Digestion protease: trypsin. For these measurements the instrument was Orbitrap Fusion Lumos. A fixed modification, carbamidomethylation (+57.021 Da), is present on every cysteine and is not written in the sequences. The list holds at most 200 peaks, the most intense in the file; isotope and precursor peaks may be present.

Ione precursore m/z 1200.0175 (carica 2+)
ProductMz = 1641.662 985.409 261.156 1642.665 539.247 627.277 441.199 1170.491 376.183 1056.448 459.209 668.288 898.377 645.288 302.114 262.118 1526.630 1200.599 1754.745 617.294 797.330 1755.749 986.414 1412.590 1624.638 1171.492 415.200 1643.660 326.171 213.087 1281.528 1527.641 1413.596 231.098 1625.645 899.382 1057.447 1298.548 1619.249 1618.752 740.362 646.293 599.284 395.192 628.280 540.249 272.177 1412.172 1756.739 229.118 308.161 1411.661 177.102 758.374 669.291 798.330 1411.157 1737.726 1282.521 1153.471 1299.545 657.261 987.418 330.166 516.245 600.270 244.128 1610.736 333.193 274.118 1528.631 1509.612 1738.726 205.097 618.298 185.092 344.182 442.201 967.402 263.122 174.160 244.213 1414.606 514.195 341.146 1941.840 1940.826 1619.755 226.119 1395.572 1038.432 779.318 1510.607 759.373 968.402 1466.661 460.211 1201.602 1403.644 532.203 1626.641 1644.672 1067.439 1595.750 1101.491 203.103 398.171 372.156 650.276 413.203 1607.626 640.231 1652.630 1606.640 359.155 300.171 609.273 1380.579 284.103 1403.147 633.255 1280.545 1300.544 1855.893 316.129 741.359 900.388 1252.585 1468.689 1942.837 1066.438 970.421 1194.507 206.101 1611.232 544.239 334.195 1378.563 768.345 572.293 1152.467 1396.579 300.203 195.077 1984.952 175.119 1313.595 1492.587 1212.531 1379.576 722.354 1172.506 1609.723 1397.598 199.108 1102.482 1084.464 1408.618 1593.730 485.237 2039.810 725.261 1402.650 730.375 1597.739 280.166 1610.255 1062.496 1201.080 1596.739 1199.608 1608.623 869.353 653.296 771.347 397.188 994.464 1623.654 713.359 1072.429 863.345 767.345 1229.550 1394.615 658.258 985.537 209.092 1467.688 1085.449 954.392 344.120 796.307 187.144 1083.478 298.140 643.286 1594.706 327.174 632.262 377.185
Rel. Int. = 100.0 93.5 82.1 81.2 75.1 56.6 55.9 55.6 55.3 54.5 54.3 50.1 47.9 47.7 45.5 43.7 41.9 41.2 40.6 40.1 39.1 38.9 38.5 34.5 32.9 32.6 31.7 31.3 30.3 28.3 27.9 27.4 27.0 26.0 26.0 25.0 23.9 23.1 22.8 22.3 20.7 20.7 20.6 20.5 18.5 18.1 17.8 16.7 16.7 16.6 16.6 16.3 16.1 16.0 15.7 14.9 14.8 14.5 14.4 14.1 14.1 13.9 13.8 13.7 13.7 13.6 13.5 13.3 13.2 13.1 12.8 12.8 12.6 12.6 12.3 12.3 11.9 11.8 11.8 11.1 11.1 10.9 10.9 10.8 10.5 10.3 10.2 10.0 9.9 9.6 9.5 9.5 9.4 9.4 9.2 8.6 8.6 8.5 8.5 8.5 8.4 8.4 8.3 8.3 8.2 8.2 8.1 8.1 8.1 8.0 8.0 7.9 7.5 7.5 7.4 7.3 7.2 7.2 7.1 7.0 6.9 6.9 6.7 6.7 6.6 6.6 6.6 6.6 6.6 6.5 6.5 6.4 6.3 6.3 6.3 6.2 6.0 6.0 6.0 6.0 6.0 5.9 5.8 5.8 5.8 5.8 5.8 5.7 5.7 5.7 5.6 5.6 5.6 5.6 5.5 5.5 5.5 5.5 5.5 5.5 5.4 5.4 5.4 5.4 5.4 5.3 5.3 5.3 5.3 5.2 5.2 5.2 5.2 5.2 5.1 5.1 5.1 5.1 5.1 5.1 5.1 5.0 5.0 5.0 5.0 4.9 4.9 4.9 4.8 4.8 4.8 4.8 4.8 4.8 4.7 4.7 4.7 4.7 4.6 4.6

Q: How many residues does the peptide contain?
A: A total of 20 residues.

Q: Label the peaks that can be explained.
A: 261.16 -> y2 +NK; 376.18 -> y3 +D; 539.25 -> y4 +Y; 668.29 -> y5 +E; 797.33 -> y6 +E; 898.38 -> y7 +T; 985.41 -> y8 +S; 1056.45 -> y9 +A; 1170.49 -> y10 +N; 1298.55 -> y11 +Q; 1412.59 -> y12 +N; 1526.63 -> y13 +N; 1641.66 -> y14 +D; 1754.75 -> y15 +I; 1940.83 -> y16 +W; 231.10 -> b2 +ET; 344.18 -> b3 +L; 459.21 -> b4 +D; 645.29 -> b5 +W; 758.37 -> b6 +I; 1101.49 -> b9 +DNN; 1229.55 -> b10 +Q; 244.13 -> y2-17; 359.16 -> y3-17; 650.28 -> y5-18; 779.32 -> y6-18; 967.40 -> y8-18; 1038.43 -> y9-18; 1153.47 -> y10-17; 1280.55 -> y11-18; 1281.53 -> y11-17; 1395.57 -> y12-17; 1509.61 -> y13-17; 1623.65 -> y14-18; 1624.64 -> y14-17; 1737.73 -> y15-17; 213.09 -> b2-18; 326.17 -> b3-18; 441.20 -> b4-18; 627.28 -> b5-18; 740.36 -> b6-18; 970.42 -> b8-17; 1083.48 -> b9-18; 1084.46 -> b9-17; 203.10 -> a2; 617.29 -> a5; 730.38 -> a6; 229.12 -> internal LD; 272.18 -> internal WI-28; 274.12 -> internal DW-28; 300.17 -> internal WI; 302.11 -> internal DW; 330.17 -> internal TLD; 344.12 -> internal DNN; 415.20 -> internal LDW; 516.25 -> internal TLDW; 327.17 -> b3-18 iso1; 377.19 -> y3 iso1; 442.20 -> b4-18 iso1; 460.21 -> b4 iso1; 540.25 -> y4 iso1; 618.30 -> a5 iso1; 628.28 -> b5-18 iso1; 646.29 -> b5 iso1; 669.29 -> y5 iso1; 741.36 -> b6-18 iso1; 759.37 -> b6 iso1; 798.33 -> y6 iso1; 899.38 -> y7 iso1; 900.39 -> y7 iso2; 968.40 -> y8-18 iso1; 986.41 -> y8 iso1; 987.42 -> y8 iso2; 1057.45 -> y9 iso1; 1171.49 -> y10 iso1; 1172.51 -> y10 iso2; 1282.52 -> y11-17 iso1; 1299.55 -> y11 iso1; 1300.54 -> y11 iso2; 1396.58 -> y12-17 iso1; 1413.60 -> y12 iso1; 1414.61 -> y12 iso2; 1510.61 -> y13-17 iso1; 1527.64 -> y13 iso1; 1625.65 -> y14-17 iso1; 1626.64 -> y14-17 iso2; 1642.67 -> y14 iso1; 1643.66 -> y14 iso2; 1644.67 -> y14 iso3; 1738.73 -> y15-17 iso1; 1755.75 -> y15 iso1; 1756.74 -> y15 iso2; 1941.84 -> y16 iso1; 1942.84 -> y16 iso2

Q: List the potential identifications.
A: ETLDWIDNNQNASTEEYDNK
Confidence: secure, 99%

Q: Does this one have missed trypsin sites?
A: Missed cleavages: none.

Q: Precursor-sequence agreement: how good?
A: With a calculated m/z of 1200.0171, the error comes to +0.3 ppm.

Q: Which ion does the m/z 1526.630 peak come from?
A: m/z 1526.630 = y13; the last 13 residues (NNQNASTEEYDNK), charge 1+.